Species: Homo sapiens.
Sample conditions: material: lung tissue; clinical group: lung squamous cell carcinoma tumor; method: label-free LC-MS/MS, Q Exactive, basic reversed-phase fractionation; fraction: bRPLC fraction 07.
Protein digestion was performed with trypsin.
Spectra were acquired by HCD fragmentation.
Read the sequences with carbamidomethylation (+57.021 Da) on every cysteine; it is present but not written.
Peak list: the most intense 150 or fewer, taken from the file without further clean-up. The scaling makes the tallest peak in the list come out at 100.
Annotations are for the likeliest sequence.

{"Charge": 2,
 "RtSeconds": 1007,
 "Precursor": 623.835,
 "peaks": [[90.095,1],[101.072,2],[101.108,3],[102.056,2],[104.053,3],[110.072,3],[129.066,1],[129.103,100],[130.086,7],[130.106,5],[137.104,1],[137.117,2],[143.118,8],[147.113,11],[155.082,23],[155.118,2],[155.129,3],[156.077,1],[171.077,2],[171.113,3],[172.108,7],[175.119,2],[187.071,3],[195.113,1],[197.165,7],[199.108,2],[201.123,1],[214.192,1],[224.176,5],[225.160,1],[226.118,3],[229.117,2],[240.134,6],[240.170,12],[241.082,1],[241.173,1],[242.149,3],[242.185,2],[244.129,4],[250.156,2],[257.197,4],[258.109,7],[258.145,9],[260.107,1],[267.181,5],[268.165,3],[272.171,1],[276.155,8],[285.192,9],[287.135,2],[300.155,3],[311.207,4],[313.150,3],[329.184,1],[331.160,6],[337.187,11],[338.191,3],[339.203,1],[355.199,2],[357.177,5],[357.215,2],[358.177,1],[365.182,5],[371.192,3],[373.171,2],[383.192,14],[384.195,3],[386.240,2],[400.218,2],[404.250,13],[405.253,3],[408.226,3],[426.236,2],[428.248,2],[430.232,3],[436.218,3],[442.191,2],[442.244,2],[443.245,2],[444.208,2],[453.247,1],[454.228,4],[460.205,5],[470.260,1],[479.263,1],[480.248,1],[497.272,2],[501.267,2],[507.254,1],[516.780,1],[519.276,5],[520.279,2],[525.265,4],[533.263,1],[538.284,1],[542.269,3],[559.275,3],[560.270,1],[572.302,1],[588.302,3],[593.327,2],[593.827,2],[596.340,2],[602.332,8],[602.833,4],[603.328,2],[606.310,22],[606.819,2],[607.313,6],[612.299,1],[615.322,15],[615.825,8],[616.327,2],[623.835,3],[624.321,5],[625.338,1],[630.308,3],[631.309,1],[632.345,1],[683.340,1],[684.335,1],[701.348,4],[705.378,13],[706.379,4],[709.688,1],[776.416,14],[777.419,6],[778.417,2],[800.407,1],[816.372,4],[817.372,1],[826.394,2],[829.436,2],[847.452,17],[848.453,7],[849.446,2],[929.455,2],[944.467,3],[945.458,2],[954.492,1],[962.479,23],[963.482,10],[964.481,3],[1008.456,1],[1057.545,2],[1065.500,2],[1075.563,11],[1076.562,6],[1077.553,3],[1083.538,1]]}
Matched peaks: immonium K (101.108), immonium E (102.056), y1-H2O (129.103), y1-NH3 (130.086), y1-H2O 13C (130.106), internal AV-CO (143.118), y1 (147.113), internal AV (171.113), b1 (172.108), internal DA (187.071), internal ID-CO (201.123), internal ID (229.117), internal AAV (242.149), internal DK (244.129), a2 (257.197), internal DAA (258.109), y2-H2O (258.145), b2-H2O (267.181), b2-NH3 (268.165), y2 (276.155), b2 (285.192), internal IDA (300.155), internal SDK-H2O (313.150), internal AAVS (329.184), internal SDK (331.160), internal DAAV (357.177), internal DAAV 13C (358.177), internal IDAA (371.192), internal DKE (373.171), b3-NH3 (383.192), b3-NH3 13C (384.195), y3-H2O (386.240), b3 (400.218), y3 (404.250), y3 13C (405.253), internal VSDK (430.232), b4-H2O (453.247), b4-NH3 (454.228), internal SDKE (460.205), y4-H2O (501.267), y4 (519.276), y4 13C (520.279), b5-NH3 (525.265), y10^2+ (538.284), b10-NH3^2+ (542.269), y5-H2O (588.302), y5 (606.310), y5 13C (607.313), precursor-NH3^2+ (615.322), precursor-NH3^2+ 13C (615.825), precursor-NH3^2+ 13C2 (616.327), precursor^2+ (623.835), y6 (705.378), y6 13C (706.379), y7 (776.416), y7 13C (777.419), y7 13C2 (778.417), b8-NH3 (826.394), y8-H2O (829.436), y8 (847.452), y8 13C (848.453), y9-H2O (944.467), y9-NH3 (945.458), b9-NH3 (954.492), y9 (962.479), y9 13C (963.482), y9 13C2 (964.481), y10-H2O (1057.545), y10 (1075.563), y10 13C (1076.562), b10-NH3 (1083.538)
Ranked matches:
#1 [Carbamyl]-KIDAAVSDKEK (0.99)
Modified residues: carbamylation on the N-terminus; Molecular formula: C52H91N15O20; Theoretical neutral mass: 1245.6565 Da; Share of listed intensity explained: 69%; From protein: Stromelysin-2 (MMP10, P09238); Residues: 386-396